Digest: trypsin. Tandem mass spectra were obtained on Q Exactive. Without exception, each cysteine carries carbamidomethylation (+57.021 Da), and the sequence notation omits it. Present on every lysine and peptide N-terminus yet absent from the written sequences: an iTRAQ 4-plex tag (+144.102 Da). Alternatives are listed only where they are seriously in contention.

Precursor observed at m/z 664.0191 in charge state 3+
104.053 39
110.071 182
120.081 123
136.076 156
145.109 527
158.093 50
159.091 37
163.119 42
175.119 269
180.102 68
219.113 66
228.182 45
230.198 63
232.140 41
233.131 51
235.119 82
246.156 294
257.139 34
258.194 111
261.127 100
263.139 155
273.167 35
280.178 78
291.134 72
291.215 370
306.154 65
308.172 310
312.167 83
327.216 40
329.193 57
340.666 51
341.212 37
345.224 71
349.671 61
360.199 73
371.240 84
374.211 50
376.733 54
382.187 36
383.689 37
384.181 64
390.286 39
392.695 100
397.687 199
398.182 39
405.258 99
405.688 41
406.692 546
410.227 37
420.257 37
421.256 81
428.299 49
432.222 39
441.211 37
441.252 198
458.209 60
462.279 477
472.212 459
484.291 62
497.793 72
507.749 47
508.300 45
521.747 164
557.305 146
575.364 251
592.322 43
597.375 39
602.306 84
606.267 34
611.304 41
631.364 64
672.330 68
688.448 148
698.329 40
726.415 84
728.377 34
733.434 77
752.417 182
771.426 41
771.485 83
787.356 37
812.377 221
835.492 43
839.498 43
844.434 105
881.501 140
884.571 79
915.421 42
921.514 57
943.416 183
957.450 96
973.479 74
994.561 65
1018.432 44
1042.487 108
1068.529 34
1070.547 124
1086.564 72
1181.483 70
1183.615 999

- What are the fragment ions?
  291.215 y1 +K
405.258 y2 +N
462.279 y3 +G
575.364 y4 +I
688.448 y5 +L
273.167 b1 +Q
410.227 b2 +H
611.304 b4 +SN
306.154 b4^2
698.329 b5 +S
349.671 b5^2
812.377 b6 +N
406.692 b6^2
943.416 b7 +M
472.212 b7^2
1042.487 b8 +V
521.747 b8^2
771.485 y6-CH4SO
884.571 y7-CH4SO
340.666 b5-H2O^2
397.687 b6-H2O^2
398.182 b6-NH3^2
915.421 a7
374.211 internal IM[+15.9949]L
104.053 M immonium
110.071 H immonium
145.109 tag ion

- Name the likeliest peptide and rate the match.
  QHSNSNMVIM[+15.9949]LIGNK - 0.99

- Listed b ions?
  b1, b2, b4, b5, b6, b7 and b8.

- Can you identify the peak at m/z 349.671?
  m/z 349.671 is b5^2: the first 5 residues (QHSNS), charge 2+.

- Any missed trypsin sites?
  No.

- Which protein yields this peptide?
  Ras-related protein Rab-2A (Rab2a, P53994), residues 106 to 120.